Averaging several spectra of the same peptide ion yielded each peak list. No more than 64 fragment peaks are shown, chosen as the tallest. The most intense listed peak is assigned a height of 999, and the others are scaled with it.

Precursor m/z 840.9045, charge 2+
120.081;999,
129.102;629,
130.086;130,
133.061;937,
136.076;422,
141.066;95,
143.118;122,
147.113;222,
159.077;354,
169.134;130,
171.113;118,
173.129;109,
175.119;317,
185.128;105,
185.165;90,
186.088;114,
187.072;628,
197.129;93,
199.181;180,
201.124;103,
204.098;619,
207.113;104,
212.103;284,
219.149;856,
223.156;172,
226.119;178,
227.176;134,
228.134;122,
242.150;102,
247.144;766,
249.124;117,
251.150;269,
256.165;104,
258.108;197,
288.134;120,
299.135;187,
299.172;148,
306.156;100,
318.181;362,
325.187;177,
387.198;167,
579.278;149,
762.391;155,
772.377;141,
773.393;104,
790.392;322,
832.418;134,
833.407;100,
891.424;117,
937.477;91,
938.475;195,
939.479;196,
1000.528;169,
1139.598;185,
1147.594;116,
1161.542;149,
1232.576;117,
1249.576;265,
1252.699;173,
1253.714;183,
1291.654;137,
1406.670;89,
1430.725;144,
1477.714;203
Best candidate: VFAYATHPIFSGN(+0.98)AAN, probability 99%
Calculated mass: 1679.7944 Da
Source protein: Ribose-phosphate pyrophosphokinase (prs, P0A717)
Protein's organism: Escherichia coli
Order not fixed by the main ion series: V1-F2, Y4-H7, P8-I9, S11-G12
Assigned peaks: 133.061: y(1) | 204.098: y(2) | 891.424: y(9) | 247.144: b(2) | 318.181: b(3) | 790.392: b(7) | 1000.528: b(9) | 1147.594: b(10) | 1291.654: b(12) | 1406.670: b(13) | 1477.714: b(14) | 186.088: y(2)-H2O | 187.072: y(2)-NH3 | 258.108: y(3)-NH3 | 772.377: b(7)-H2O | 219.149: a(2) | 762.391: a(7) | 120.081: immonium F | 136.076: immonium Y | 773.393: b(7)-H2O iso1

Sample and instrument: The biological material was derived from Escherichia coli. Fragmentation was done with HCD.